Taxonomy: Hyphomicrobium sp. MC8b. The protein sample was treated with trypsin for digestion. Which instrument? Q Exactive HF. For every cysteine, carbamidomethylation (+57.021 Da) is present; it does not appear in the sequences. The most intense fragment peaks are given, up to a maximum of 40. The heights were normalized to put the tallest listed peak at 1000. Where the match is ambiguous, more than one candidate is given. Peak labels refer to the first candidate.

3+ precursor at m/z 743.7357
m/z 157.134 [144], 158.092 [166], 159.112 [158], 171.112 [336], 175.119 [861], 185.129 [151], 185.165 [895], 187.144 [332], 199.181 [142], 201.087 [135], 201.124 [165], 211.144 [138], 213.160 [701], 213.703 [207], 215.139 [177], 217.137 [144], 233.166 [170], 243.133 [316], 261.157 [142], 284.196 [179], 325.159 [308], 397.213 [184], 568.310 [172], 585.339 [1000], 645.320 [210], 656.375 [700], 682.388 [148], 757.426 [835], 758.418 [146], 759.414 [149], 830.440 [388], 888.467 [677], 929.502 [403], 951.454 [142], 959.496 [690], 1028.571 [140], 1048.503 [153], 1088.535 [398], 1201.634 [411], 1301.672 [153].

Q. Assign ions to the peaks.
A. 175.119 -> y1, 585.339 -> y5, 656.375 -> y6, 757.426 -> y7, 888.467 -> y8, 959.496 -> y9, 1088.535 -> y10, 1201.634 -> y11, 213.160 -> b2, 284.196 -> b3, 759.414 -> b8, 830.440 -> b9, 929.502 -> b10, 1028.571 -> b11, 158.092 -> y1-NH3, 568.310 -> y5-NH3, 185.165 -> a2, 157.134 -> int LA-CO, 171.112 -> int VA, 185.129 -> int LA, 201.087 -> int AE, 211.144 -> int PL, 215.139 -> int LE-CO, 243.133 -> int LE

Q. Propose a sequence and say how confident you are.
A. LVAEAGAFAVVLEAMTAPLAER [high]